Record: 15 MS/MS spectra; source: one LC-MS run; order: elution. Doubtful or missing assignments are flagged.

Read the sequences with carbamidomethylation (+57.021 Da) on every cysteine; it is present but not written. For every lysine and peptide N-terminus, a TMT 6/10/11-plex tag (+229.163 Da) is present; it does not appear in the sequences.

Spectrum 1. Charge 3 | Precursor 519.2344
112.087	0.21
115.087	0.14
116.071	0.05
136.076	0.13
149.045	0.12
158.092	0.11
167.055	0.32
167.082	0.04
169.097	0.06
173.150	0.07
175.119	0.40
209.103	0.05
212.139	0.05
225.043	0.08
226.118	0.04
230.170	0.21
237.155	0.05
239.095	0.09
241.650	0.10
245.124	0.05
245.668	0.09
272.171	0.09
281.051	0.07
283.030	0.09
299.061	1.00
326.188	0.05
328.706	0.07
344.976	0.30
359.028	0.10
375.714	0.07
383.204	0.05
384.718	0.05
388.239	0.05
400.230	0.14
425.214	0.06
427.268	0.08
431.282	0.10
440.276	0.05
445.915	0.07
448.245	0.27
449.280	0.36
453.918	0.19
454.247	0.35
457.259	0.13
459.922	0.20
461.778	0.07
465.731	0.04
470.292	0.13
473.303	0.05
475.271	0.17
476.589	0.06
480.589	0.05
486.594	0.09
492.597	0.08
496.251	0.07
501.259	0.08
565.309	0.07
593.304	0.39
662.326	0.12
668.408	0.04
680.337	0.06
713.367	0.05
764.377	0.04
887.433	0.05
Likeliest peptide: SRS[+79.9663]RS[+79.9663]PAYSR, probability 80% / S[+79.9663]RSRS[+79.9663]PAYSR, probability 5%
The doubt is over which residue is modified.
Species: Homo sapiens
Ion assignments (first sequence): 112.087 (R-NH3 immonium), 136.076 (Y immonium), 158.092 (y1-NH3), 175.119 (y1), 230.170 (whole tag), 237.155 (b2++), 245.124 (y2-NH3), 425.214 (y3), 473.303 (b2), 496.251 (y4), 593.304 (y5), 662.326 (y6-H3PO4)

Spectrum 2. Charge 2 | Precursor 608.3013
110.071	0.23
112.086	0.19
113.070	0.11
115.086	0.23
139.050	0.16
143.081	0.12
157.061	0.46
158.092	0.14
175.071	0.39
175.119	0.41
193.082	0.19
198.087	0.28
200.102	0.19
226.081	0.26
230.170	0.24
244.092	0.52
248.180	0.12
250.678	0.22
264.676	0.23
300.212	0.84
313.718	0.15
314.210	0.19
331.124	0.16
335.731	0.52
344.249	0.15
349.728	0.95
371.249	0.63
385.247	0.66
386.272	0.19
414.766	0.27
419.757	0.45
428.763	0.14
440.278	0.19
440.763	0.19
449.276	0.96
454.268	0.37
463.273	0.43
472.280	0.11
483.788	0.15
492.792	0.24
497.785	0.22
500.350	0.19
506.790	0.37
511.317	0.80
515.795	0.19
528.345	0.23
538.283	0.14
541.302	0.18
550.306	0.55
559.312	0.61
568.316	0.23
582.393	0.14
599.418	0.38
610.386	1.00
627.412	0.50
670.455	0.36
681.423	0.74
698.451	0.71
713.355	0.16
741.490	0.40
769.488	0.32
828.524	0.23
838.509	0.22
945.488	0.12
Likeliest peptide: RAAVAASSS[+79.9663]S, probability 65% / RAAVAAS[+79.9663]SSS, probability 20% / RAAVAASS[+79.9663]SS, probability 15%
The doubt is over which residue is modified.
Species: Homo sapiens
Ion assignments (first sequence): 112.086 (R-NH3 immonium), 115.086 (internal-AA-CO), 143.081 (internal-AA), 175.071 (y2-H3PO4), 230.170 (whole tag), 349.728 (b5++), 385.247 (b6++), 386.272 (b1), 419.757 (b7-H2O++), 428.763 (b7++), 440.278 (b2-NH3), 463.273 (b8-H2O++), 472.280 (b8++), 500.350 (a3), 506.790 (b9-H3PO4++), 511.317 (b3-NH3), 528.345 (b3), 559.312 (precursor-H3PO4++), 599.418 (a4), 610.386 (b4-NH3), 627.412 (b4), 670.455 (a5), 681.423 (b5-NH3), 698.451 (b5), 741.490 (a6), 769.488 (b6), 838.509 (b7-H2O)

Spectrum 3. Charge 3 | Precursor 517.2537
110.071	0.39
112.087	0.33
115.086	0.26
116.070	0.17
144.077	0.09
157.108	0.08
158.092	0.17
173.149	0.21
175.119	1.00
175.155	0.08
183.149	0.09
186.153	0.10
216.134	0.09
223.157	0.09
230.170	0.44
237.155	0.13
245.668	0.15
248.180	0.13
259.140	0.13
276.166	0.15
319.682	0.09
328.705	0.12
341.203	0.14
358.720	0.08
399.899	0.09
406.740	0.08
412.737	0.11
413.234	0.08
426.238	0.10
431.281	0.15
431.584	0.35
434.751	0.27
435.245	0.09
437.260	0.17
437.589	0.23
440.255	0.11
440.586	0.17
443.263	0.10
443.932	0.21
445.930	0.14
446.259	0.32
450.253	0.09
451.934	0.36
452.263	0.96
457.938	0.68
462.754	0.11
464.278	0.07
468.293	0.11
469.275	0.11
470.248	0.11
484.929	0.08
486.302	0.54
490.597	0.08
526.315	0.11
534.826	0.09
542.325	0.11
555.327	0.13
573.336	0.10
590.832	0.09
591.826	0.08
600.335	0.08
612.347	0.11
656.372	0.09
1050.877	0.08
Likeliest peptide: SRS[+79.9663]RTS[+79.9663]PITR, probability 30% / S[+79.9663]RSRTS[+79.9663]PITR, probability 25% / SRS[+79.9663]RT[+79.9663]SPITR, probability 20% / S[+79.9663]RSRT[+79.9663]SPITR, probability 15%
The doubt is over which residue is modified.
Species: Homo sapiens
Ion assignments (first sequence): 112.087 (R-NH3 immonium), 157.108 (y1-H2O), 158.092 (y1-NH3), 175.119 (y1), 230.170 (whole tag), 237.155 (b2++), 259.140 (y2-NH3), 276.166 (y2), 406.740 (y7-H3PO4++), 468.293 (y4-H2O), 469.275 (y4-NH3), 486.302 (y4), 542.325 (b3-H3PO4), 555.327 (y5-H3PO4), 656.372 (y6-H3PO4)

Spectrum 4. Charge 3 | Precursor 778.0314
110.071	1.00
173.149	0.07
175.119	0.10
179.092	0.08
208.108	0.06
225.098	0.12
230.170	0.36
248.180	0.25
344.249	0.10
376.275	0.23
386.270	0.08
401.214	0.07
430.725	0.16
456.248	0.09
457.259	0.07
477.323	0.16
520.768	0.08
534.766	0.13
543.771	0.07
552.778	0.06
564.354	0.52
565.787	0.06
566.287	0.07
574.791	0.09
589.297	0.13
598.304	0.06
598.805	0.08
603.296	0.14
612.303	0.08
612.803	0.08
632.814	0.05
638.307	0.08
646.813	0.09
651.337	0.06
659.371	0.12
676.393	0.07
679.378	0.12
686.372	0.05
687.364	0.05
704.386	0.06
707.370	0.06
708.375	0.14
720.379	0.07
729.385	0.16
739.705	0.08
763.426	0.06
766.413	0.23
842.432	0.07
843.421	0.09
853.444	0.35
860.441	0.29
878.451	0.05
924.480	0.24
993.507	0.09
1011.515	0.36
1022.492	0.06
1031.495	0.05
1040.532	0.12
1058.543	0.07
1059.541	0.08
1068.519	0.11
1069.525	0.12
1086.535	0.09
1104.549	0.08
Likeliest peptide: RGSSSSS[+79.9663]PEHSASSDSTK, probability 80% / RGSSSS[+79.9663]SPEHSASSDSTK, probability 15%
The doubt is over which residue is modified.
Species: Homo sapiens
Ion assignments (first sequence): 110.071 (H immonium), 225.098 (internal-HS), 230.170 (whole tag), 376.275 (y1), 386.270 (b1), 430.725 (b7-H3PO4++), 477.323 (y2), 543.771 (b9-H3PO4++), 564.354 (y3), 565.787 (y9-H2O++), 566.287 (y9-H2O++ isotope), 574.791 (y9++), 612.303 (b10-H3PO4++), 612.803 (b10-H3PO4++ isotope), 676.393 (a5), 679.378 (y4), 686.372 (b5-H2O), 687.364 (b5-NH3), 704.386 (b5), 766.413 (y5), 853.444 (y6), 860.441 (b7-H3PO4), 924.480 (y7), 993.507 (y8-H2O), 1011.515 (y8), 1086.535 (b9-H3PO4)

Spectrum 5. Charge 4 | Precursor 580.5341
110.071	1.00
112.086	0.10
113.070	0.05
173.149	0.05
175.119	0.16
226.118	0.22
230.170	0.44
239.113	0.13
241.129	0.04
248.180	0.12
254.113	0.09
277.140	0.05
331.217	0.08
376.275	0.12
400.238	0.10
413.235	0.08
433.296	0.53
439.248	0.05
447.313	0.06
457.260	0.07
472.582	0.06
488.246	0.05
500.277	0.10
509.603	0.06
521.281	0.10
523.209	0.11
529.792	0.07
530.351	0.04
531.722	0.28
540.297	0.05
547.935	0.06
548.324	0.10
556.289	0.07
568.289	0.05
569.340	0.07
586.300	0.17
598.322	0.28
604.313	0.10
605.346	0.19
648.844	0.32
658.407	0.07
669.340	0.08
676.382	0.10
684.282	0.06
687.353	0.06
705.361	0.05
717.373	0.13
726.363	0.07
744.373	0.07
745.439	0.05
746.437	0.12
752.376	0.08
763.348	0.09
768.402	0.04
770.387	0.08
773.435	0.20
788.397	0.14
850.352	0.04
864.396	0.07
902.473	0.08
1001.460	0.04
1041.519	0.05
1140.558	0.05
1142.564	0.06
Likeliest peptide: TS[+79.9663]GETTHTHREPAGDGK, probability 90%
Modifications: phosphorylation on S2 | Molecular formula: C87[13C]8H154N27[15N]2O36P | Bonds covered: 13 of 16 | Species: Homo sapiens | Order taken from the database: S2-E4
Ion assignments: 110.071 (H immonium), 112.086 (R-NH3 immonium), 226.118 (internal-PAG), 230.170 (whole tag), 239.113 (internal-TH), 331.217 (b1), 376.275 (y1), 400.238 (b2-H3PO4), 433.296 (y2), 457.260 (b3-H3PO4), 521.281 (y8-NH3++), 529.792 (y8++), 548.324 (y3), 586.300 (b4-H3PO4), 598.322 (y9++), 605.346 (y4), 648.844 (y10++), 676.382 (y5), 684.282 (b4), 687.353 (b5-H3PO4), 717.373 (y11++), 773.435 (y6), 788.397 (b6-H3PO4), 902.473 (y7)

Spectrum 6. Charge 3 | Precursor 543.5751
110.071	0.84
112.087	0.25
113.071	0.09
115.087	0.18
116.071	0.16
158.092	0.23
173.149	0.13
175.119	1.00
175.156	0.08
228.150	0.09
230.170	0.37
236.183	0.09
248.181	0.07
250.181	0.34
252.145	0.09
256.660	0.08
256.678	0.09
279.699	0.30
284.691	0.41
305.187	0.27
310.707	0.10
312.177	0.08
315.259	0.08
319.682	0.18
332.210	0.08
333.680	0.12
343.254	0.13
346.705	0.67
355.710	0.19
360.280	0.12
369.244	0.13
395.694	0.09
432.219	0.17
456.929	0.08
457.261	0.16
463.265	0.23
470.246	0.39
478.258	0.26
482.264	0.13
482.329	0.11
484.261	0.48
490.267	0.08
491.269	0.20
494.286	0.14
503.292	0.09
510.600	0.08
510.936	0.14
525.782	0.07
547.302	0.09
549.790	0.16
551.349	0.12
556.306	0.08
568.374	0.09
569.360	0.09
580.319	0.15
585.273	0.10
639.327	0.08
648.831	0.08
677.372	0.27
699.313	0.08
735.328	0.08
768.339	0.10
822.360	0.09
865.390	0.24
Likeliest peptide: LRS[+79.9663]PS[+79.9663]NDSAHR, probability 99%
Modifications: phosphorylation on S3 and phosphorylation on S5 | Molecular formula: C57[13C]4H104N21[15N]O26P2 | Bonds covered: 8 of 10 | Species: Homo sapiens | Order taken from the database: P4-S5, S8-A9
Ion assignments: 110.071 (H immonium), 112.087 (R-NH3 immonium), 158.092 (y1-NH3), 175.119 (y1), 230.170 (whole tag), 250.181 (b2++), 284.691 (b3-H3PO4++), 312.177 (y2), 315.259 (a1), 333.680 (b3++), 343.254 (b1), 470.246 (y4), 482.329 (b2-NH3), 568.374 (b3-H3PO4), 585.273 (y5), 699.313 (y6), 768.339 (y7-H3PO4), 865.390 (y8-H3PO4)

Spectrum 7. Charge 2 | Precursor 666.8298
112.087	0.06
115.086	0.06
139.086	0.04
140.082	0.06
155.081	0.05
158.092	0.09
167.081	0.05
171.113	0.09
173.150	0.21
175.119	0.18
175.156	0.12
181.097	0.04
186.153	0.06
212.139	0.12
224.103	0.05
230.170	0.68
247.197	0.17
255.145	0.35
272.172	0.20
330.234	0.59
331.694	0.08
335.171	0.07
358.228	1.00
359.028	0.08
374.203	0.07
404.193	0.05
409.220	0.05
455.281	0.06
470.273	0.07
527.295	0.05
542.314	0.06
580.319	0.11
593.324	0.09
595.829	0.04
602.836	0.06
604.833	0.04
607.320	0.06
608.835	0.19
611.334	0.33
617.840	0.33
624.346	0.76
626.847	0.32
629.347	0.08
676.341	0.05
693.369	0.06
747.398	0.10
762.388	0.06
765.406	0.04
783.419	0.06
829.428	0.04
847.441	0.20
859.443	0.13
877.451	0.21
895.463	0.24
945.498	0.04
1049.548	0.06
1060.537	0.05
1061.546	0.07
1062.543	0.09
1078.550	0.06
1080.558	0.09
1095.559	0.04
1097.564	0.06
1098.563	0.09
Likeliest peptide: QPSS[+79.9663]PGPTPR, probability 99%
Modifications: phosphorylation on S4 | Molecular formula: C51[13C]4H91N15[15N]O20P | Bonds covered: 8 of 9 | Species: Homo sapiens | Order taken from the database: P7-T8
Ion assignments: 112.087 (R-NH3 immonium), 155.081 (internal-PG), 158.092 (y1-NH3), 175.119 (y1), 230.170 (whole tag), 255.145 (y2-NH3), 272.172 (y2), 330.234 (a1), 358.228 (b1), 455.281 (b2), 470.273 (y4), 527.295 (y5), 542.314 (b3), 607.320 (y6-NH3), 611.334 (b4-H3PO4), 617.840 (precursor-H3PO4++), 624.346 (y6), 693.369 (y7-H3PO4), 765.406 (b6-H3PO4), 877.451 (y9-H3PO4)

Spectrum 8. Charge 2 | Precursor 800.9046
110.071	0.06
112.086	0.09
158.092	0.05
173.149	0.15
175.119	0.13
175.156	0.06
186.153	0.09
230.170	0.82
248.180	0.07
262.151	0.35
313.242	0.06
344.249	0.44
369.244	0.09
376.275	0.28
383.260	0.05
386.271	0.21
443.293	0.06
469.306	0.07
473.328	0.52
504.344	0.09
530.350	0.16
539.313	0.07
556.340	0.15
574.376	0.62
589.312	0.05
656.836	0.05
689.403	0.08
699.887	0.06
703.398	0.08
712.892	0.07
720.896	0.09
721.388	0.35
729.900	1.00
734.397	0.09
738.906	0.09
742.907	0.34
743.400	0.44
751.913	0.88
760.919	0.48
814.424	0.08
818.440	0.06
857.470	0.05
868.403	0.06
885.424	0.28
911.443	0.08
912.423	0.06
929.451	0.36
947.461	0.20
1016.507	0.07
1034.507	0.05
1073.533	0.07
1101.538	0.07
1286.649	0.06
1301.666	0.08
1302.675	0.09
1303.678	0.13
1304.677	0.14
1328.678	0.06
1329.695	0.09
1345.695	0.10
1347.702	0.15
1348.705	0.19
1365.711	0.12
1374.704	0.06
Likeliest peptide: RTS[+79.9663]EEDTPK, probability 65% / RT[+79.9663]SEEDTPK, probability 35%
The doubt is over which residue is modified.
Species: Homo sapiens
Ion assignments (first sequence): 112.086 (R-NH3 immonium), 230.170 (whole tag), 376.275 (y1), 386.271 (b1), 469.306 (b2-H2O), 473.328 (y2), 556.340 (b3-H3PO4), 574.376 (y3), 689.403 (y4), 751.913 (precursor-H3PO4++), 814.424 (b5-H3PO4), 818.440 (y5), 929.451 (b6-H3PO4), 1016.507 (y7-H3PO4)

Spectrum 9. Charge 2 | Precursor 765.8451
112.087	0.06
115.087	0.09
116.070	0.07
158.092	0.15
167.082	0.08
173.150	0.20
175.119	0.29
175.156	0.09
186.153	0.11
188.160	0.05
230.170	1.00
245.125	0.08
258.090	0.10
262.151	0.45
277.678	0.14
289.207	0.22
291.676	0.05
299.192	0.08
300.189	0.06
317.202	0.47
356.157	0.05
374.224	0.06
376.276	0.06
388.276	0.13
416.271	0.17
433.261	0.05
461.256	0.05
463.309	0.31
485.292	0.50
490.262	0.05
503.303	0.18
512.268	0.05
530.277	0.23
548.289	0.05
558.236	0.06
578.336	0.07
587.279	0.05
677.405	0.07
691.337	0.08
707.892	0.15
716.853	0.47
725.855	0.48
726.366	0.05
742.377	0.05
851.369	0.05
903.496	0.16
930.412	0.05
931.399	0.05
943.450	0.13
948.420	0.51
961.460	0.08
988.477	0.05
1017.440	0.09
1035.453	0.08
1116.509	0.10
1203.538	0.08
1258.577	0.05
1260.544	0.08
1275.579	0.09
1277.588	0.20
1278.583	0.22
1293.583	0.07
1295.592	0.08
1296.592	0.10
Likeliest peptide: SVS[+79.9663]PCSNVESR, probability 99%
Modifications: phosphorylation on S3 | Molecular formula: C55[13C]4H101N17[15N]O25PS | Bonds covered: 8 of 10 | Species: Homo sapiens | Order taken from the database: S6-N7, V8-E9
Ion assignments: 112.087 (R-NH3 immonium), 158.092 (y1-NH3), 175.119 (y1), 230.170 (whole tag), 245.125 (y2-NH3), 258.090 (internal-PC), 262.151 (y2), 289.207 (a1), 317.202 (b1), 388.276 (a2), 416.271 (b2), 485.292 (b3-H3PO4), 490.262 (y4), 558.236 (internal-PCSNV), 587.279 (y5-NH3), 691.337 (y6), 716.853 (precursor-H3PO4++), 742.377 (b5-H3PO4), 851.369 (y7), 930.412 (y8-H2O), 931.399 (y8-NH3), 943.450 (b7-H3PO4), 948.420 (y8), 1017.440 (y9-H3PO4), 1116.509 (y10-H3PO4)

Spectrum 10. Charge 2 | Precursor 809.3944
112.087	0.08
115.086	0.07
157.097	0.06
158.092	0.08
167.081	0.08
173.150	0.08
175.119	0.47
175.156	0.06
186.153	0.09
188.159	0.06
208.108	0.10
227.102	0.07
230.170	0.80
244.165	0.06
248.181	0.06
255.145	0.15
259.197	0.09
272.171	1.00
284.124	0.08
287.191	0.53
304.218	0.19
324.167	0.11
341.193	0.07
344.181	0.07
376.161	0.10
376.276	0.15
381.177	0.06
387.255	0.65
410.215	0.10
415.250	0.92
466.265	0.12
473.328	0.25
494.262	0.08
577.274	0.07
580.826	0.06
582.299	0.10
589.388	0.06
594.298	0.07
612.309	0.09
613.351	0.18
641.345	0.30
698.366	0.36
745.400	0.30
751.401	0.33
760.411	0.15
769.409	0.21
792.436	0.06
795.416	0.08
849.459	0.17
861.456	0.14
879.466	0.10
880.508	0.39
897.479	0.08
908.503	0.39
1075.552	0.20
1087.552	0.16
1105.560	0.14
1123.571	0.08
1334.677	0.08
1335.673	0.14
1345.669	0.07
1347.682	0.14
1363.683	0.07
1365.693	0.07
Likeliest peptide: GQPEGPLPSSS[+79.9663]PR, probability 95%
Modifications: phosphorylation on S11 | Molecular formula: C63[13C]4H110N18[15N]O25P | Bonds covered: 8 of 12 | Species: Homo sapiens | Order taken from the database: P3-E4, P8-S11
Ion assignments: 112.087 (R-NH3 immonium), 158.092 (y1-NH3), 175.119 (y1), 227.102 (internal-PE), 230.170 (whole tag), 255.145 (y2-NH3), 259.197 (a1), 272.171 (y2), 284.124 (internal-PEG), 287.191 (b1), 341.193 (y3-H3PO4), 381.177 (internal-PEGP), 387.255 (a2), 415.250 (b2), 494.262 (internal-PEGPL), 612.309 (y6-H3PO4), 613.351 (a4), 641.345 (b4), 698.366 (b5), 760.411 (precursor-H3PO4++), 795.416 (b6), 879.466 (y9-H3PO4), 880.508 (a7), 908.503 (b7), 1075.552 (b9-NH3), 1105.560 (y11-H3PO4)

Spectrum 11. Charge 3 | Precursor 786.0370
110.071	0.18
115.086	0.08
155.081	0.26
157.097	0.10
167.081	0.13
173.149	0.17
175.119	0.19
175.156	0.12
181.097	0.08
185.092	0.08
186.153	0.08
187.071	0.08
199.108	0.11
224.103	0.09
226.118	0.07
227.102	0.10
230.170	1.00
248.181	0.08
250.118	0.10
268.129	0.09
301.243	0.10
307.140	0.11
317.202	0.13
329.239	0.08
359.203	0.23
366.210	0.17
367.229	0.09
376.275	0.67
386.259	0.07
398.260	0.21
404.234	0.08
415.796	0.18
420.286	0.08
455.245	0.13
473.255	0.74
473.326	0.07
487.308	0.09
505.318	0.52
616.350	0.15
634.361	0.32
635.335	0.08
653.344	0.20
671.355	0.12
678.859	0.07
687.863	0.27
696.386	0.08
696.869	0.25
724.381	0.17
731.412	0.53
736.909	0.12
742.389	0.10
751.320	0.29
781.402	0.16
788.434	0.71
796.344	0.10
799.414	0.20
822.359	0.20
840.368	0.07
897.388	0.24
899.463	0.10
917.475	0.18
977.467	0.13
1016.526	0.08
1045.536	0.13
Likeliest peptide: SSS[+79.9663]PTAGPSTEGAEGPEEK, probability 98%
Modifications: phosphorylation on S3 | Molecular formula: C89[13C]8H157N22[15N]2O41P | Bonds covered: 11 of 18 | Species: Homo sapiens | Order taken from the database: S3-A6, P8-E11, G12-A13
Ion assignments: 155.081 (internal-GP), 157.097 (internal-PS-CO), 167.081 (internal-PS-H2O), 181.097 (internal-PT-H2O), 185.092 (internal-PS), 187.071 (internal-EG), 199.108 (internal-PT), 226.118 (internal-AGP), 227.102 (internal-PE), 230.170 (whole tag), 317.202 (b1), 366.210 (y4++), 376.275 (y1), 404.234 (b2), 473.255 (b3-H3PO4), 487.308 (y2-H2O), 505.318 (y2), 616.350 (y3-H2O), 634.361 (y3), 671.355 (b5-H3PO4), 731.412 (y4), 742.389 (b6-H3PO4), 751.320 (b5-H2O), 788.434 (y5), 799.414 (b7-H3PO4), 822.359 (b6-H2O), 840.368 (b6), 897.388 (b7), 899.463 (y6-H2O), 917.475 (y6), 1045.536 (y8)

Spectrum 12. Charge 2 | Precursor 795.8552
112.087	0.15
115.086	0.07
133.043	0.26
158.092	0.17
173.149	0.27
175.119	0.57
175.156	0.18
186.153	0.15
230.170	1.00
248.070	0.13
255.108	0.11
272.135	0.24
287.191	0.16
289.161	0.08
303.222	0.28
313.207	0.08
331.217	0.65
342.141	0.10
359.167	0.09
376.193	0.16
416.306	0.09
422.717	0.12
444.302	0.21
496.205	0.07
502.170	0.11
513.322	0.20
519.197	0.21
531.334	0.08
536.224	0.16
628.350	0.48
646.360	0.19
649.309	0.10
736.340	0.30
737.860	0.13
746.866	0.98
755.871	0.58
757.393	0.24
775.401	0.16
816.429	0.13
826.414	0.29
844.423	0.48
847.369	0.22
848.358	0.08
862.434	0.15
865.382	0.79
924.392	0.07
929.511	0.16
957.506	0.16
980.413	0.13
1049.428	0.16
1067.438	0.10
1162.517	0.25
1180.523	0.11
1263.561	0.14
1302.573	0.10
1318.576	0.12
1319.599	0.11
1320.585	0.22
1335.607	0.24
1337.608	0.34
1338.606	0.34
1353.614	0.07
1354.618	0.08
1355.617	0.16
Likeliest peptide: TLS[+79.9663]DESICSNR, probability 98%
Modifications: phosphorylation on S3 | Molecular formula: C57[13C]4H105N17[15N]O27PS | Bonds covered: 10 of 10 | Species: Homo sapiens | Order taken from the database: none
Ion assignments: 112.087 (R-NH3 immonium), 133.043 (C(cam) immonium), 158.092 (y1-NH3), 175.119 (y1), 230.170 (whole tag), 248.070 (internal-CS), 272.135 (y2-NH3), 289.161 (y2), 303.222 (a1), 331.217 (b1), 359.167 (y3-NH3), 376.193 (y3), 416.306 (a2), 444.302 (b2), 513.322 (b3-H3PO4), 519.197 (y4-NH3), 536.224 (y4), 628.350 (b4-H3PO4), 649.309 (y5), 736.340 (y6), 746.866 (precursor-H3PO4++), 757.393 (b5-H3PO4), 844.423 (b6-H3PO4), 847.369 (y7-H2O), 848.358 (y7-NH3), 865.382 (y7), 924.392 (b6-H2O), 957.506 (b7-H3PO4), 980.413 (y8), 1049.428 (y9-H3PO4), 1162.517 (y10-H3PO4)

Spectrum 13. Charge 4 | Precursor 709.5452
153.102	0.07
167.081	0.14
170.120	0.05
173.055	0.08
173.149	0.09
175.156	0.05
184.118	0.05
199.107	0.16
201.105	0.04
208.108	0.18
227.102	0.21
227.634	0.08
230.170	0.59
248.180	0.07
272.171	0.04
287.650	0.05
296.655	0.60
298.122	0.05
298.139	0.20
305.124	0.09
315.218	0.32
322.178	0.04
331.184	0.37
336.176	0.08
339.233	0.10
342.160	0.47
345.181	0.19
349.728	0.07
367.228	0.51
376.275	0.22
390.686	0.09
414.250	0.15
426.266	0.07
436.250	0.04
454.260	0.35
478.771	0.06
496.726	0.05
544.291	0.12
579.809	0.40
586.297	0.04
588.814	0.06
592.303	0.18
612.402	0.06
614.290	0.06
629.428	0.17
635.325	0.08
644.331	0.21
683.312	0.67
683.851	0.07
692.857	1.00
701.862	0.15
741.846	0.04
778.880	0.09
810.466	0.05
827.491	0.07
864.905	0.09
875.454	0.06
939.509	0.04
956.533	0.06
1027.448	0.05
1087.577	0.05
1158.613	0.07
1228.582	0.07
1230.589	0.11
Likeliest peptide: HSCS[+79.9663]PMGDGDPEAMEES[+79.9663]PRK, probability 99%
Modifications: phosphorylation on S4 and phosphorylation on S17 | Molecular formula: C103[13C]8H179N29[15N]2O45P2S3 | Bonds covered: 6 of 19 | Species: Homo sapiens | Order taken from the database: S4-D10, P11-S17, P18-R19
Ion assignments: 173.055 (internal-GD), 184.118 (b1++), 199.107 (internal-PE-CO), 227.102 (internal-PE), 227.634 (b2++), 230.170 (whole tag), 298.139 (internal-PEA), 315.218 (y3++), 339.233 (a1), 342.160 (b4-H3PO4++), 349.728 (y4-H3PO4++), 367.228 (b1), 376.275 (y1), 390.686 (b5-H3PO4++), 414.250 (y5-H3PO4++), 426.266 (a2), 436.250 (b2-H2O), 454.260 (b2), 478.771 (y6-H3PO4++), 544.291 (y7-H3PO4++), 579.809 (y8-H3PO4++), 586.297 (a3), 612.402 (y3-NH3), 614.290 (b3), 629.428 (y3), 644.331 (y9-H3PO4++), 683.312 (b4-H3PO4), 692.857 (y10-H3PO4++), 741.846 (y10++), 778.880 (y12-H3PO4++), 827.491 (y5-H3PO4), 864.905 (y14-H3PO4++), 956.533 (y6-H3PO4), 1087.577 (y7-H3PO4), 1158.613 (y8-H3PO4)

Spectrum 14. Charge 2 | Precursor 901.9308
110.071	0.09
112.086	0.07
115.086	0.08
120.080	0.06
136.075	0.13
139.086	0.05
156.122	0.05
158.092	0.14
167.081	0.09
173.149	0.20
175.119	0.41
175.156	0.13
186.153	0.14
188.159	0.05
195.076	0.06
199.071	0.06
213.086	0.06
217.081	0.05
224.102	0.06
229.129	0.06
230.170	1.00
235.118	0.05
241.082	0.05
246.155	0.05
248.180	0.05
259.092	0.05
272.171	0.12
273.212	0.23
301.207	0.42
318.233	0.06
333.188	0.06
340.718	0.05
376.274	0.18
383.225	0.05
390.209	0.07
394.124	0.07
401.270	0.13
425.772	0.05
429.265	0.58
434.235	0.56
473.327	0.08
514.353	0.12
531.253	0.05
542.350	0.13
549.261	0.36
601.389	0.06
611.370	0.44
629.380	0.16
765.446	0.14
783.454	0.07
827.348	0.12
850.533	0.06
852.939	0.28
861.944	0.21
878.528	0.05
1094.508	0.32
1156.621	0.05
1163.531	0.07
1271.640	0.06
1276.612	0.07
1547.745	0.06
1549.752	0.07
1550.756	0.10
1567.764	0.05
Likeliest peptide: AQLS[+79.9663]PGIYDDTSAR, probability 99%
Modifications: phosphorylation on S4 | Molecular formula: C71[13C]4H121N19[15N]O29P | Bonds covered: 10 of 13 | Species: Homo sapiens | Order taken from the database: P5-I7, Y8-D9
Ion assignments: 112.086 (R-NH3 immonium), 136.075 (Y immonium), 158.092 (y1-NH3), 175.119 (y1), 199.071 (internal-DT-H2O), 217.081 (internal-DT), 229.129 (y2-NH3), 230.170 (whole tag), 246.155 (y2), 273.212 (a1), 301.207 (b1), 333.188 (y3), 394.124 (internal-YDD), 401.270 (a2), 429.265 (b2), 434.235 (y4), 514.353 (a3), 531.253 (y5-H2O), 542.350 (b3), 549.261 (y5), 611.370 (b4-H3PO4), 765.446 (b6-H3PO4), 827.348 (y7), 852.939 (precursor-H3PO4++), 878.528 (b7-H3PO4), 1094.508 (y10), 1156.621 (b9-H3PO4), 1163.531 (y11-H3PO4), 1271.640 (b10-H3PO4), 1276.612 (y12-H3PO4)

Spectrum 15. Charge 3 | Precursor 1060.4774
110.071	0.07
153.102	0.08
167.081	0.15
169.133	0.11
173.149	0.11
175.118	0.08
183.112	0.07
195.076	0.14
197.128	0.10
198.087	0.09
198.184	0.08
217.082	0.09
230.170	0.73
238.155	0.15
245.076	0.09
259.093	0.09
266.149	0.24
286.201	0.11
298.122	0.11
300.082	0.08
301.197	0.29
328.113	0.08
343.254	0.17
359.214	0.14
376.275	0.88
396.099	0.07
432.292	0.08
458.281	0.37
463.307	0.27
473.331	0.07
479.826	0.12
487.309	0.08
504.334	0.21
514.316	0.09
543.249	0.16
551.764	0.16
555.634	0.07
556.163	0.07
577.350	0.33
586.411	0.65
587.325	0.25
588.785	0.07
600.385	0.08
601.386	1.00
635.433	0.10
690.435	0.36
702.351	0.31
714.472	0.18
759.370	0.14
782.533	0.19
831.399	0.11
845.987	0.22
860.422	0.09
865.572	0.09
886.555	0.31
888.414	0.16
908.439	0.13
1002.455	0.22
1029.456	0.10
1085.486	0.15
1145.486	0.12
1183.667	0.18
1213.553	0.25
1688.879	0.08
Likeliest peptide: IDEDGENT[+79.9663]QIEDTEPMS[+79.9663]PVLNSK, probability 90%
Modifications: phosphorylation on T8 and phosphorylation on S17 | Molecular formula: C121[13C]8H211N29[15N]2O55P2S | Bonds covered: 12 of 22 | Species: Homo sapiens | Order taken from the database: T8-S17, P18-V19
Ion assignments: 230.170 (whole tag), 343.254 (b1), 376.275 (y1), 396.099 (internal-PMS[+79.9663]), 458.281 (b2), 463.307 (y2), 577.350 (y3), 587.325 (b3), 690.435 (y4), 702.351 (b4), 759.370 (b5), 860.422 (a6), 886.555 (y6), 888.414 (b6), 1002.455 (b7), 1085.486 (b8-H3PO4), 1183.667 (y9-H3PO4), 1213.553 (b9-H3PO4)

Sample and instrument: Sampled organism(s): Homo sapiens. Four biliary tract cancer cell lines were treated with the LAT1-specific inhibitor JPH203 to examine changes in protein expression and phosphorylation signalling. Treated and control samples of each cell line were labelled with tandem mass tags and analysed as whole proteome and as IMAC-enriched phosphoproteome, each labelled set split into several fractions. Sample conditions: strain: KKU-055; material: biliary tract cancer cells; extract: IMAC phosphopeptide enrichment. Proteolysis was carried out with trypsin. The instrument was Q Exactive.